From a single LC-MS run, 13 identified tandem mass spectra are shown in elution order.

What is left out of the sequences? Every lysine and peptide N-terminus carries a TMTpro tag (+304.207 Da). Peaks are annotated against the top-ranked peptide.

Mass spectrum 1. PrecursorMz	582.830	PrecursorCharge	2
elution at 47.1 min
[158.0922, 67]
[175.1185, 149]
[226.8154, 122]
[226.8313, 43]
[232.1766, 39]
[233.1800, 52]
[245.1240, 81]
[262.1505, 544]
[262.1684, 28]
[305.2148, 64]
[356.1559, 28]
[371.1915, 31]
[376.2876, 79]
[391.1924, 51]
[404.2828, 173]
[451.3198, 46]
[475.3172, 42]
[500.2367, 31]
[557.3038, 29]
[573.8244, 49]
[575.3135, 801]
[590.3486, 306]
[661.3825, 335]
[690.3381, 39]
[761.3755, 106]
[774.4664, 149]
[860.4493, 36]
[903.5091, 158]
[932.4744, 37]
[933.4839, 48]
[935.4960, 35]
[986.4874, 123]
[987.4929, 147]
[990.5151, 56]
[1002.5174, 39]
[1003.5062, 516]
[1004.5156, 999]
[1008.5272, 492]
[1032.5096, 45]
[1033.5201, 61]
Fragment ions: {"175.1185": "y1 +R", "262.1505": "y2 +S", "391.1924": "y3 +E", "575.3135": "y5 +AI", "690.3381": "y6 +D", "761.3755": "y7 +A", "404.2828": "b1 +V", "475.3172": "b2 +A", "590.3486": "b3 +D", "661.3825": "b4 +A", "774.4664": "b5 +I", "903.5091": "b6 +E", "158.0922": "y1-NH3", "245.1240": "y2-NH3", "557.3038": "y5-H2O", "376.2876": "a1", "573.8244": "prec-H2O++", "371.1915": "int ADAI", "305.2148": "tag ion"}
ID: VADAIESR [near certain]
Mods: only the fixed ones | Elemental formula: C43[13C]7H86N12[15N]2O17 | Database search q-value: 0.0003 | Residues the ladder does not order: none

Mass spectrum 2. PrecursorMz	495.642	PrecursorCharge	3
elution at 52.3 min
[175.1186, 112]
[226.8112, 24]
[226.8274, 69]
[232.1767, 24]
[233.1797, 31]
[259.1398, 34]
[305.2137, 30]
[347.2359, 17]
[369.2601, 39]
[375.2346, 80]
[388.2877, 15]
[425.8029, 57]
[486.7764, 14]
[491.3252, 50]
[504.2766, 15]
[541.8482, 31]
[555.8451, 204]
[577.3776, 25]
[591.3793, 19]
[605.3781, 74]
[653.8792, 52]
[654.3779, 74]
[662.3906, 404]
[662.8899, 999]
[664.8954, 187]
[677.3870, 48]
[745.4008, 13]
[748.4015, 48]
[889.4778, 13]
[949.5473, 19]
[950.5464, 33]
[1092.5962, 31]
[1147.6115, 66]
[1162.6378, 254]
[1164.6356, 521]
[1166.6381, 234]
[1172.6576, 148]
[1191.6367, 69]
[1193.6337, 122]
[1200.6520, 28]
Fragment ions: {"175.1186": "y1 +R", "375.2346": "y3 +VT", "504.2766": "y4 +E", "748.4015": "y6 +LM", "369.2601": "b1++ +K", "425.8029": "b2++ +L", "491.3252": "b3++ +M", "555.8451": "b4++ +E", "605.3781": "b5++ +V", "259.1398": "y2-NH3", "305.2137": "tag ion"}
ID: KLMEVTR [near certain]
Mods: only the fixed ones | Elemental formula: C53[13C]14H119N13[15N]4O17S | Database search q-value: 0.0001 | Residues the ladder does not order: none

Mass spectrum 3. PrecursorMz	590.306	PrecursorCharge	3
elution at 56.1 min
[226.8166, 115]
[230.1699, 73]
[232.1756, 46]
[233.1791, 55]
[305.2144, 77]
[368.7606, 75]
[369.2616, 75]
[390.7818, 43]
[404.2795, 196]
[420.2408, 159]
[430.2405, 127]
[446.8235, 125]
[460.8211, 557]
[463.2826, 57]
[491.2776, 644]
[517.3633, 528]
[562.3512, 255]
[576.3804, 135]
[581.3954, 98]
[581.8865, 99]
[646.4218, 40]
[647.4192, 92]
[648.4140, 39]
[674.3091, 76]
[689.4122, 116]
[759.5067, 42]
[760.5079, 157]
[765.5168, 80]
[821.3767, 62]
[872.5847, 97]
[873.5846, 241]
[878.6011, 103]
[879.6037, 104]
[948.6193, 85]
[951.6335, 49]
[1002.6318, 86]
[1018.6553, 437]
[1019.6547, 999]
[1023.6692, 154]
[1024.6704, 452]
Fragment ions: {"430.2405": "y4", "674.3091": "y6 +DE", "821.3767": "y7 +F", "491.2776": "b2 +GE", "689.4122": "b4 +VV", "463.2826": "a2", "562.3512": "a3", "305.2144": "tag ion"}
ID: GEVVASTFDEPASR [very likely]
Mods: only the fixed ones | Elemental formula: C70[13C]7H122N18[15N]2O27 | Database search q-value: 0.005 | Residues the ladder does not order: G1-E2, A5-T7, D9-E10, P11-R14

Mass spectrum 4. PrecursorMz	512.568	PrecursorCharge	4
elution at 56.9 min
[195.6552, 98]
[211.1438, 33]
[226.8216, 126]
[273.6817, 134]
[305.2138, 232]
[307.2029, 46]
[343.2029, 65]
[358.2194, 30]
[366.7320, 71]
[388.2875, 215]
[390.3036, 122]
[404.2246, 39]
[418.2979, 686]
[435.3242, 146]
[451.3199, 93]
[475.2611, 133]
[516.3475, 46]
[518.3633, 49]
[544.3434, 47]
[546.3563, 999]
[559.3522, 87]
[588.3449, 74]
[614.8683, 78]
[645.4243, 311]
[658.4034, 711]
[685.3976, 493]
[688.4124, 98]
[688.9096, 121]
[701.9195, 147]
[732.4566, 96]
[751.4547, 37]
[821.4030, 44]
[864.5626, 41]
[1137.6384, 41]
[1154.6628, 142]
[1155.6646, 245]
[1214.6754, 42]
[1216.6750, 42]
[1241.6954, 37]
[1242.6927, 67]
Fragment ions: {"404.2246": "y3 +TQR", "475.2611": "y4 +A", "588.3449": "y5 +L", "685.3976": "y6 +P", "343.2029": "y6++", "559.3522": "y7++ +K", "658.4034": "y9++ +PT", "701.9195": "y10++ +S", "751.4547": "y11++ +V", "418.2979": "b1 +I", "546.3563": "b2 +Q", "645.4243": "b3 +V", "732.4566": "b4 +S", "390.3036": "a1", "518.3633": "a2", "211.1438": "int PL", "305.2138": "tag ion"}
ID: IQVSPTKPLATQR [near certain]
Mods: only the fixed ones | Elemental formula: C79[13C]14H161N21[15N]4O25 | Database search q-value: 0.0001 | Residues the ladder does not order: P5-T6, T11-R13

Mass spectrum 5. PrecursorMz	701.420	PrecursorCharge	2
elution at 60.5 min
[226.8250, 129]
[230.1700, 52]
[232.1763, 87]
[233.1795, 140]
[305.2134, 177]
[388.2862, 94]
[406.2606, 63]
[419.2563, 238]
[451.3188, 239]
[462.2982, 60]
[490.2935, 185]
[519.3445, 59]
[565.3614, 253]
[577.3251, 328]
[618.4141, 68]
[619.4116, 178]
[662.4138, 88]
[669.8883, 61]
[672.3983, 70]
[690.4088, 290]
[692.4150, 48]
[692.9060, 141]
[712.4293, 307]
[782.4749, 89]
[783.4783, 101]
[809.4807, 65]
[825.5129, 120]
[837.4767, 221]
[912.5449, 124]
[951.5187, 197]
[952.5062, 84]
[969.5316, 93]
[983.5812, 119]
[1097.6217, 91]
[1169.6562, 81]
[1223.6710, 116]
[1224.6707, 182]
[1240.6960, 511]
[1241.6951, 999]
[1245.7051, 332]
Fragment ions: {"451.3188": "y1 +K", "565.3614": "y2 +N", "712.4293": "y3 +F", "825.5129": "y4 +L", "912.5449": "y5 +S", "983.5812": "y6 +A", "419.2563": "b1 +N", "490.2935": "b2 +A", "577.3251": "b3 +S", "690.4088": "b4 +L", "837.4767": "b5 +F", "951.5187": "b6 +N", "672.3983": "b4-H2O", "462.2982": "a2", "662.4138": "a4", "809.4807": "a5", "692.4150": "prec-H2O++", "692.9060": "prec-NH3++", "305.2134": "tag ion"}
ID: NASLFNK [near certain]
Mods: only the fixed ones | Elemental formula: C51[13C]14H106N12[15N]4O17 | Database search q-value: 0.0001 | Residues the ladder does not order: none

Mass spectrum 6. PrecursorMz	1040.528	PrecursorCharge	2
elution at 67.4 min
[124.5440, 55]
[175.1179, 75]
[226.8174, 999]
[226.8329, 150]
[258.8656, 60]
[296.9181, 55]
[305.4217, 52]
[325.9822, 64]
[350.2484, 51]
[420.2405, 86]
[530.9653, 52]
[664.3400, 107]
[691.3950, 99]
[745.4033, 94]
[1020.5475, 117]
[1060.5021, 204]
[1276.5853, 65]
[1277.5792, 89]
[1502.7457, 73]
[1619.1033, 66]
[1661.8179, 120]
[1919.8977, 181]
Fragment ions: {"175.1179": "y1 +R", "664.3400": "y5", "1060.5021": "y9", "1276.5853": "y11 +SE", "1502.7457": "y13 +LI", "420.2405": "b1 +D", "691.3950": "b4 +GTL", "1020.5475": "b7 +ISE", "1277.5792": "y11 M+1"}
ID: DGTLISEPPSDFQVDR [very likely]
Mods: only the fixed ones | Elemental formula: C84[13C]7H143N21[15N]2O32 | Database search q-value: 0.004 | Residues the ladder does not order: G2-T3, S6-E7, P8-D11, F12-D15

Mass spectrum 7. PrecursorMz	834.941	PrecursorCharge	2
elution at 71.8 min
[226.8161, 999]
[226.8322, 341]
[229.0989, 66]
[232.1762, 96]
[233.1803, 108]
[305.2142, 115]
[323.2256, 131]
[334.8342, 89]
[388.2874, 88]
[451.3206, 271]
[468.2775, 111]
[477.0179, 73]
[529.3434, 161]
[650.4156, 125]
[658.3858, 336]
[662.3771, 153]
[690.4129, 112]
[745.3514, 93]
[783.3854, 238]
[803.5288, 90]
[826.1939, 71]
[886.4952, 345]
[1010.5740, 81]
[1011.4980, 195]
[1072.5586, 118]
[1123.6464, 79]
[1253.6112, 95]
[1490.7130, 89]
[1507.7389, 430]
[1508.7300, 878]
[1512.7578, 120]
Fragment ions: {"529.3434": "y4", "658.3858": "y5 +E", "886.4952": "y7 +LD", "1072.5586": "y9 +AD", "468.2775": "b1 +Y", "783.3854": "b4 +EAD", "1011.4980": "b6 +LD", "1253.6112": "b8 +EL", "305.2142": "tag ion"}
ID: YEADLDELQIR [near certain]
Mods: only the fixed ones | Elemental formula: C67[13C]7H118N16[15N]2O25 | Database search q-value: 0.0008 | Residues the ladder does not order: A3-D4, L5-D6, Q9-R11

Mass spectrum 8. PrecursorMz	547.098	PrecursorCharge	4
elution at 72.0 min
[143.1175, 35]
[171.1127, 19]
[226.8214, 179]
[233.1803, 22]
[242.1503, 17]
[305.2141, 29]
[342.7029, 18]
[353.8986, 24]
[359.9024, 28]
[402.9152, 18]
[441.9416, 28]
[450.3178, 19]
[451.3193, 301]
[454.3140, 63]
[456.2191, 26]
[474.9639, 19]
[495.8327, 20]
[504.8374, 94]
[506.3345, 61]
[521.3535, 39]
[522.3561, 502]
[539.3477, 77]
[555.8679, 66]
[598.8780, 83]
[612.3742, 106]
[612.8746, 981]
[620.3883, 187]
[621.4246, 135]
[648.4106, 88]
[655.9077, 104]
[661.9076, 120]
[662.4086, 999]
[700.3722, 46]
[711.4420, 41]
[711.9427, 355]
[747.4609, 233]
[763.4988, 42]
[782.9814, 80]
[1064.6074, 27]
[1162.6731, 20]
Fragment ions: {"451.3193": "y1 +K", "522.3561": "y2 +A", "621.4246": "y3 +V", "763.4988": "y5 +AA", "454.3140": "b3++ +KGL", "504.8374": "b4++ +T", "612.8746": "b6++ +SE", "662.4086": "b7++ +V", "711.9427": "b8++ +V", "747.4609": "b9++ +A", "782.9814": "b10++ +A", "495.8327": "b4-H2O++", "539.3477": "b5-H2O++", "143.1175": "int GL-CO", "171.1127": "int GL", "242.1503": "int VAA", "305.2141": "tag ion"}
ID: KGLTSEVVAAVAK [near certain]
Mods: only the fixed ones | Elemental formula: C80[13C]21H176N18[15N]6O27 | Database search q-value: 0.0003 | Residues the ladder does not order: K1-L3, S5-E6

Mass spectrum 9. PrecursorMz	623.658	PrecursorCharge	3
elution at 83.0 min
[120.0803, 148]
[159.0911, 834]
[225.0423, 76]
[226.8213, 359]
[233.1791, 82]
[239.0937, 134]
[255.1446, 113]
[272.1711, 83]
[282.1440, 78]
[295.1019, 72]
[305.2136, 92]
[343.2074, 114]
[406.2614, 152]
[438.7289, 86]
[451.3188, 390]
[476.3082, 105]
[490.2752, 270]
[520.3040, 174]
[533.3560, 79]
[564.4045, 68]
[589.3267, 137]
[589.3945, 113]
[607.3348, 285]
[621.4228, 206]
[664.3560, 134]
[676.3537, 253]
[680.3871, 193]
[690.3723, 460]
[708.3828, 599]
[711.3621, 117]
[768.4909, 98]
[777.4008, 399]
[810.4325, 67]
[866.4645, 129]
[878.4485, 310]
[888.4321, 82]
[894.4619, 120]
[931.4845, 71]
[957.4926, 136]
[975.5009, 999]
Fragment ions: {"272.1711": "y2 +PR", "343.2074": "y3 +A", "490.2752": "y4 +F", "676.3537": "y5 +W", "777.4008": "y6 +T", "878.4485": "y7 +T", "975.5009": "y8 +P", "406.2614": "b1 +T", "520.3040": "b2 +N", "607.3348": "b3 +S", "708.3828": "b4 +T", "894.4619": "b5 +W", "255.1446": "y2-NH3", "957.4926": "y8-H2O", "589.3267": "b3-H2O", "690.3723": "b4-H2O", "680.3871": "a4", "866.4645": "a5", "120.0803": "imm F", "159.0911": "imm W", "305.2136": "tag ion"}
ID: TNSTWPTTWFAPR [near certain]
Mods: only the fixed ones | Elemental formula: C81[13C]7H126N20[15N]2O23 | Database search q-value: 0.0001 | Residues the ladder does not order: P12-R13

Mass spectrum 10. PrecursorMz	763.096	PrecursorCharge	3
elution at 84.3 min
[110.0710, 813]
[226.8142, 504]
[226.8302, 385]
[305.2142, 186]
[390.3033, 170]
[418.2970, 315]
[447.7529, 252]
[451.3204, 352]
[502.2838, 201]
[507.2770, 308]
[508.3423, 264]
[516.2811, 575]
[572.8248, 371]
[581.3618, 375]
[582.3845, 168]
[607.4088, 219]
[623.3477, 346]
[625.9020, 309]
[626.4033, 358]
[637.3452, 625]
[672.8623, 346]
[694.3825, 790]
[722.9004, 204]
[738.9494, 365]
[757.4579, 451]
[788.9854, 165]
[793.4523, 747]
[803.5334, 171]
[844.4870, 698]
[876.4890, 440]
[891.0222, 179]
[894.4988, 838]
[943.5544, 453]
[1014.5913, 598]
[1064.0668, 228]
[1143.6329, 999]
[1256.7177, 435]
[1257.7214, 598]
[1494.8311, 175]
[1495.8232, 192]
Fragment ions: {"757.4579": "y7", "844.4870": "y8 +S", "943.5544": "y9 +V", "1014.5913": "y10 +A", "1143.6329": "y11 +E", "1256.7177": "y12 +L", "1494.8311": "y14 +TH", "623.3477": "b3 +FGN", "694.3825": "b4 +A", "793.4523": "b5 +V", "894.4988": "b6 +T", "516.2811": "b7++ +H", "572.8248": "b8++ +L", "637.3452": "b9++ +E", "672.8623": "b10++ +A", "876.4890": "b6-H2O", "507.2770": "b7-H2O++", "110.0710": "imm H", "305.2142": "tag ion", "1257.7214": "y12 M+1", "1495.8232": "y14 M+1"}
ID: FGNAVTHLEAVSPLSTLAR [near certain]
Mods: only the fixed ones | Elemental formula: C96[13C]7H168N26[15N]2O30 | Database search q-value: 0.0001 | Residues the ladder does not order: F1-N3, P13-R19

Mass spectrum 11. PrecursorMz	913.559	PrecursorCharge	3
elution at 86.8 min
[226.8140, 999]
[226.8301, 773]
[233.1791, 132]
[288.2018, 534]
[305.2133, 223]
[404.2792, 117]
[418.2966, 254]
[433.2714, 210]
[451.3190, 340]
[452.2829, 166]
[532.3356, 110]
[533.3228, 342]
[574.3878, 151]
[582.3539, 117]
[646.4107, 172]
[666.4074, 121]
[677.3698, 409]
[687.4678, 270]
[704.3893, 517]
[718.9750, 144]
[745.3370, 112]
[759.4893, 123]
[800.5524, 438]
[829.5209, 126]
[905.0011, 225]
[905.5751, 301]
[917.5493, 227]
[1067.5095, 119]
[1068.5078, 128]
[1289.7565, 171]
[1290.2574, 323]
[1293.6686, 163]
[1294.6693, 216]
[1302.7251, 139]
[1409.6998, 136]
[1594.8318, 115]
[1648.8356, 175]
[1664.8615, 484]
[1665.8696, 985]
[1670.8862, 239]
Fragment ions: {"451.3190": "y1 +K", "582.3539": "y2 +M", "905.5751": "y5 +PLL", "718.9750": "y7++ +VK", "433.2714": "b1 +Q", "532.3356": "b2 +V", "1302.7251": "b9", "917.5493": "b11++ +VK", "305.2133": "tag ion"}
ID: QVTIAQLEDVKPLLMK [very likely]
Mods: only the fixed ones | Elemental formula: C106[13C]21H219N23[15N]6O33S | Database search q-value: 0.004 | Residues the ladder does not order: T3-D9, V10-K11, P12-L14

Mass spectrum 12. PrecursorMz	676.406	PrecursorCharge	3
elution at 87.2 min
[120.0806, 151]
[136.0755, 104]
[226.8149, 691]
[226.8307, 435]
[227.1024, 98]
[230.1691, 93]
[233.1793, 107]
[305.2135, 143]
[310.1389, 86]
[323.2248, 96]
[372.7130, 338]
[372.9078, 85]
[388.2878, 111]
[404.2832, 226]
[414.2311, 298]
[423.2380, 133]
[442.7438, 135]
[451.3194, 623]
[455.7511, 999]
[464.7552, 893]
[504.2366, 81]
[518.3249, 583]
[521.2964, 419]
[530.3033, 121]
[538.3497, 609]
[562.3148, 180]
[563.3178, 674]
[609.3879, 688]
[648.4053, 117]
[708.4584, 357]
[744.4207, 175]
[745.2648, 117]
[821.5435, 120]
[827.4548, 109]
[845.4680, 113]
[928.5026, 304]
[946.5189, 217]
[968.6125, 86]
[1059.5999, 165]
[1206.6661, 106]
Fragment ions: {"451.3194": "y1 +K", "538.3497": "y2 +S", "609.3879": "y3 +A", "708.4584": "y4 +V", "821.5435": "y5 +L", "968.6125": "y6 +F", "404.2832": "b1 +V", "518.3249": "b2 +N", "744.4207": "b4 +PE", "845.4680": "b5 +T", "946.5189": "b6 +T", "1059.5999": "b7 +L", "1206.6661": "b8 +F", "827.4548": "b5-H2O", "928.5026": "b6-H2O", "227.1024": "int PE", "120.0806": "imm F", "305.2135": "tag ion"}
ID: VNPETTLFLVASK [near certain]
Mods: only the fixed ones | Elemental formula: C81[13C]14H157N17[15N]4O26 | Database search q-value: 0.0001 | Residues the ladder does not order: P3-E4

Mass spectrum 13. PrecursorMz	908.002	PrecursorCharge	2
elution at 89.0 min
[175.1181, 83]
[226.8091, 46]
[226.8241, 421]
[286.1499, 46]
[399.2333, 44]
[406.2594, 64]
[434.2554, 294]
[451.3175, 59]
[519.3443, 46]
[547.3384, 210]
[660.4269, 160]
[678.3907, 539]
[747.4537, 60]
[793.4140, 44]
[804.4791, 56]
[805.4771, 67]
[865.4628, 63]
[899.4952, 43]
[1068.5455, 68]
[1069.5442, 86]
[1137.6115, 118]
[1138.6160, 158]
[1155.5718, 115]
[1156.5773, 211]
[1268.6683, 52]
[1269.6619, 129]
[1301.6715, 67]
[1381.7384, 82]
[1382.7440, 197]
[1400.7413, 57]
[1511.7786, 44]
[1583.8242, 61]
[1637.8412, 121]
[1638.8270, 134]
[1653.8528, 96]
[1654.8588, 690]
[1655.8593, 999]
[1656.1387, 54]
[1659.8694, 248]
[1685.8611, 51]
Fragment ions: {"175.1181": "y1 +R", "678.3907": "y5", "793.4140": "y6 +D", "1068.5455": "y9 +GFA", "1155.5718": "y10 +S", "1268.6683": "y11 +I", "1381.7384": "y12 +L", "434.2554": "b1 +E", "547.3384": "b2 +L", "660.4269": "b3 +I", "747.4537": "b4 +S", "804.4791": "b5 +G", "1137.6115": "b8 +FAD", "286.1499": "y2-NH3", "399.2333": "y3-NH3", "406.2594": "a1", "519.3443": "a2", "899.4952": "prec-NH3++", "1069.5442": "y9 M+1", "1138.6160": "b8 M+1"}
ID: ELISGFADYVLQR [near certain]
Mods: only the fixed ones | Elemental formula: C77[13C]7H132N18[15N]2O24 | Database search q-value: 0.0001 | Residues the ladder does not order: F6-A7, Y9-Q12

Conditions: Peptides were produced with trypsin as the protease. Instrument for these spectra: Orbitrap Fusion Lumos.